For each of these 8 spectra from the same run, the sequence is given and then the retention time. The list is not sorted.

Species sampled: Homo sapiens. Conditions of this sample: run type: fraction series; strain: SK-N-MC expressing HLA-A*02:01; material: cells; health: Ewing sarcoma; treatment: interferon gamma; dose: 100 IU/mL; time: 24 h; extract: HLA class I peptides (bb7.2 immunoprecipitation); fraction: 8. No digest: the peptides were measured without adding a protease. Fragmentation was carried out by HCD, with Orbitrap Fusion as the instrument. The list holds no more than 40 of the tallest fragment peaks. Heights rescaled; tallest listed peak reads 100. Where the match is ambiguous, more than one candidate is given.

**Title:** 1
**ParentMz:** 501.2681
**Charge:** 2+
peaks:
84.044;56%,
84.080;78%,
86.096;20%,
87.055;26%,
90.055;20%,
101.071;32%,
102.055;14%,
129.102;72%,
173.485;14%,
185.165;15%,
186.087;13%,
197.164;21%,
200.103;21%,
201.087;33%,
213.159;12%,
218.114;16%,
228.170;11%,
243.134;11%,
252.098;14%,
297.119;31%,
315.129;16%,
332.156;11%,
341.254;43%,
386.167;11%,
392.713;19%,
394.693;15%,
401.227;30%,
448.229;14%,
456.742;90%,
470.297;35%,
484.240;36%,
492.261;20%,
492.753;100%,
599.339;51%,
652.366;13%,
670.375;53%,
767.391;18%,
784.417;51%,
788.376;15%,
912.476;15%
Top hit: KVLEEANQA
Certainty: 99%
Other candidates: none
Fragment annotation: 90.055 y1; 218.114 y2; 332.156 y3; 228.170 b2; 341.254 b3; 470.297 b4; 599.339 b5; 670.375 b6; 784.417 b7; 392.713 b7(2+); 912.476 b8; 456.742 b8(2+); 200.103 y2-H2O; 201.087 y2-NH3; 315.129 y3-NH3; 386.167 y4-NH3; 652.366 b6-H2O; 767.391 b7-NH3; 448.229 b8-NH3(2+); 492.261 precursor-H2O(2+); 492.753 precursor-NH3(2+); 185.165 int. VL-CO; 186.087 int. AN; 213.159 int. VL; 243.134 int. LE; 84.044 immonium E-H2O; 84.080 immonium K-NH3; 86.096 immonium L/I; 87.055 immonium N; 101.071 immonium Q; 102.055 immonium E
tR = 25.5 min

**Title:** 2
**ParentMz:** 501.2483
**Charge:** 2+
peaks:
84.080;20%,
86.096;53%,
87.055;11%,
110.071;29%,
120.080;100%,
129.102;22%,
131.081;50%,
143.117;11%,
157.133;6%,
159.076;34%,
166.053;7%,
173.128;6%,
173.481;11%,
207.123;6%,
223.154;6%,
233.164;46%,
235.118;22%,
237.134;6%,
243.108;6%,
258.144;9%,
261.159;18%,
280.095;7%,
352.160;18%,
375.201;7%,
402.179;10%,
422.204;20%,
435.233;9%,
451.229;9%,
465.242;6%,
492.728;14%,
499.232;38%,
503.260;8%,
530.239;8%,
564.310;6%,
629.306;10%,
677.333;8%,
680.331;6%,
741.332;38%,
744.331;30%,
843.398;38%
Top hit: FLNQPHM(ox)V
Certainty: 99%
Other candidates: none
Fragment annotation: 402.179 y3; 499.232 y4; 741.332 y6; 261.159 b2; 375.201 b3; 503.260 b4; 435.233 y4-CH4SO; 677.333 y6-CH4SO; 233.164 a2; 492.728 precursor-NH3(2+); 207.123 int. PH-CO; 235.118 int. PH; 243.108 int. NQ; 86.096 immonium L/I; 87.055 immonium N; 110.071 immonium H; 120.080 immonium F
Probable second peptide in the scan: SAVDVHINM(ox)/2 at m/z 501.24, with 159.076 b2; 166.053 y1; 258.144 b3; 280.095 y2; 530.239 y4; 629.306 y5; 744.331 y6; 843.398 y7
tR = 38.3 min

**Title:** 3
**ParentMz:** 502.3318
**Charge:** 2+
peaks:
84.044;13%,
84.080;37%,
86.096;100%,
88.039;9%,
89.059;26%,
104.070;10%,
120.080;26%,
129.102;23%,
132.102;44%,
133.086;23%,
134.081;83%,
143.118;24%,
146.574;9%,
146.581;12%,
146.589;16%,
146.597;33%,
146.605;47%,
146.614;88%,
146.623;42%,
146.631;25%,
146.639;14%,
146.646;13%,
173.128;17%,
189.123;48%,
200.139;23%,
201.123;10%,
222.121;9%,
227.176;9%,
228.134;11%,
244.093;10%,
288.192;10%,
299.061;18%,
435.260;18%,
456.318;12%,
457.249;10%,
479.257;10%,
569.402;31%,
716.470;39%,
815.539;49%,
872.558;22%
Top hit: KTLLLFVGL
Certainty: 99%
Other candidates: none
Fragment annotation: 132.102 y1; 189.123 y2; 288.192 y3; 435.260 y4; 456.318 b4; 569.402 b5; 716.470 b6; 815.539 b7; 872.558 b8; 84.080 immonium K-NH3; 86.096 immonium L/I; 120.080 immonium F
tR = 98.6 min

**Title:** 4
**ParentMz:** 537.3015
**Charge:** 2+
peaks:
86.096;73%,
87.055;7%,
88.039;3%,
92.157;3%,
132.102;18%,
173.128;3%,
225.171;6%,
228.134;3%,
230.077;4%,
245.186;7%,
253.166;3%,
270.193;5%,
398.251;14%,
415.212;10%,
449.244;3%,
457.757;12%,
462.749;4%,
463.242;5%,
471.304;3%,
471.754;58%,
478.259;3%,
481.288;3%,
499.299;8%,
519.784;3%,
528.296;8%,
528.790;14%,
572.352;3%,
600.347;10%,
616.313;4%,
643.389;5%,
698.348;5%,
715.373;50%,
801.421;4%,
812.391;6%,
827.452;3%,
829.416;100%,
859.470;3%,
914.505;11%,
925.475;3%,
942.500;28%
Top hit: RLQTTDNLL
Certainty: 99%
Other candidates: none
Fragment annotation: 132.102 y1; 245.186 y2; 270.193 b2; 398.251 b3; 499.299 b4; 600.347 b5; 715.373 b6; 829.416 b7; 415.212 b7(2+); 942.500 b8; 471.754 b8(2+); 253.166 b2-NH3; 481.288 b4-H2O; 698.348 b6-NH3; 812.391 b7-NH3; 925.475 b8-NH3; 462.749 b8-H2O(2+); 463.242 b8-NH3(2+); 471.304 a4; 572.352 a5; 801.421 a7; 914.505 a8; 528.296 precursor-H2O(2+); 528.790 precursor-NH3(2+); 228.134 int. NL; 230.077 int. DN; 86.096 immonium L/I; 87.055 immonium N; 88.039 immonium D
tR = 51.8 min

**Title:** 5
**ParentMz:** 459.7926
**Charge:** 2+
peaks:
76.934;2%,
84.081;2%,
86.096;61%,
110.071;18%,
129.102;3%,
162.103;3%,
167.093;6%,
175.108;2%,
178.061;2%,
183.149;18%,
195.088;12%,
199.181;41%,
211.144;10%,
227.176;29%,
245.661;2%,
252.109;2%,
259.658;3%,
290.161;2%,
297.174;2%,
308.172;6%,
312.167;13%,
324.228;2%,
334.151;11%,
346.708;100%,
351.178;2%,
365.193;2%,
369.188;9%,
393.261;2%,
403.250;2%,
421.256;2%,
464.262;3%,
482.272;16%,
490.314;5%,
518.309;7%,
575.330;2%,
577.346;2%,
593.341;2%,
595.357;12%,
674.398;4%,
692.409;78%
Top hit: ILPLLGHGV
Certainty: 99%
Other candidates: none
Fragment annotation: 175.108 y2; 312.167 y3; 369.188 y4; 482.272 y5; 595.357 y6; 692.409 y7; 346.708 y7(2+); 403.250 y8(2+); 227.176 b2; 324.228 b3; 351.178 y4-H2O; 199.181 a2; 167.093 int. GH-CO; 183.149 int. LP-CO; 195.088 int. GH; 211.144 int. LP; 252.109 int. GHG; 308.172 int. LGH; 365.193 int. LGHG; 421.256 int. LLGH; 518.309 int. PLLGH; 575.330 int. PLLGHG; 86.096 immonium L/I; 110.071 immonium H
tR = 73.7 min

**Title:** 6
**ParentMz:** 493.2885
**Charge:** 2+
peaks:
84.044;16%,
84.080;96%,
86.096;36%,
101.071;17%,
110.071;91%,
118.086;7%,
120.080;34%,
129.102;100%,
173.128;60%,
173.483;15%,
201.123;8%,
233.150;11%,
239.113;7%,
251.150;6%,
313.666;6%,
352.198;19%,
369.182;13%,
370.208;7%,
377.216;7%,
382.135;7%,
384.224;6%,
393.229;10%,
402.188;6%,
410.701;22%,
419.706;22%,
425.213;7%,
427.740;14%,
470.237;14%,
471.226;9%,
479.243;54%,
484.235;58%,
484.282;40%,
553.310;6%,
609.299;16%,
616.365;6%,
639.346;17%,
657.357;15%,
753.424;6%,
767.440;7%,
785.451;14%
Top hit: SLKSSLHTL
Certainty: 99%
Other candidates: none
Fragment annotation: 233.150 y2; 370.208 y3; 657.357 y6; 785.451 y7; 393.229 y7(2+); 201.123 b2; 616.365 b6; 753.424 b7; 377.216 b7(2+); 427.740 b8(2+); 352.198 y3-H2O; 639.346 y6-H2O; 767.440 y7-H2O; 384.224 y7-H2O(2+); 173.128 a2; 484.282 precursor-H2O(2+); 239.113 int. HT; 251.150 int. LH; 425.213 int. SSLH; 84.080 immonium K-NH3; 86.096 immonium L/I; 110.071 immonium H
tR = 38.9 min

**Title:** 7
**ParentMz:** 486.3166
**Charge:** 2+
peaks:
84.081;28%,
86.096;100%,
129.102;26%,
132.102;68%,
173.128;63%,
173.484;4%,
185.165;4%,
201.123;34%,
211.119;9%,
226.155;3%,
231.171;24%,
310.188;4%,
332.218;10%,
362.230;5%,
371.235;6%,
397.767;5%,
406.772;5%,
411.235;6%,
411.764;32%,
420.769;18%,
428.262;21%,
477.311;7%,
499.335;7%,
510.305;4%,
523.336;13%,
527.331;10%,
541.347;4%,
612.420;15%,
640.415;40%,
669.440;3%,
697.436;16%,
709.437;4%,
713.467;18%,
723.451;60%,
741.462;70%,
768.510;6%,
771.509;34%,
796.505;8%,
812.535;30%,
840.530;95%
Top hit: SIARVLTVI
Certainty: 99%
Other candidates: none
Fragment annotation: 132.102 y1; 231.171 y2; 332.218 y3; 771.509 y7; 201.123 b2; 428.262 b4; 527.331 b5; 640.415 b6; 741.462 b7; 371.235 b7(2+); 840.530 b8; 420.769 b8(2+); 411.235 b4-NH3; 510.305 b5-NH3; 723.451 b7-H2O; 362.230 b7-H2O(2+); 411.764 b8-H2O(2+); 173.128 a2; 499.335 a5; 612.420 a6; 713.467 a7; 812.535 a8; 477.311 precursor-H2O(2+); 86.096 immonium L/I
tR = 75.9 min

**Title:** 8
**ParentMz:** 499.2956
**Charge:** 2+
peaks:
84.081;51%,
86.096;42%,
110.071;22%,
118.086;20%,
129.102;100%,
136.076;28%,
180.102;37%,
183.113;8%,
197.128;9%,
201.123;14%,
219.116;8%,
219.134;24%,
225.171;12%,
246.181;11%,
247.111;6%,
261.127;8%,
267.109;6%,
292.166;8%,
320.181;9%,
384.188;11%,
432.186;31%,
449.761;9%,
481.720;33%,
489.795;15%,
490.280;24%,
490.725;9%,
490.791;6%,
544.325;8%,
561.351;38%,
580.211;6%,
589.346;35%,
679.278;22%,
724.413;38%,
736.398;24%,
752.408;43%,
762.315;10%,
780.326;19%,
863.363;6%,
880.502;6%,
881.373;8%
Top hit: RLYGVYKV
Certainty: 95%
Other candidates: none
Fragment annotation: 118.086 y1; 246.181 y2; 490.280 b4; 589.346 b5; 752.408 b6; 880.502 b7; 561.351 a5; 724.413 a6; 84.081 immonium K-NH3; 86.096 immonium L/I; 136.076 immonium Y
tR = 42.8 min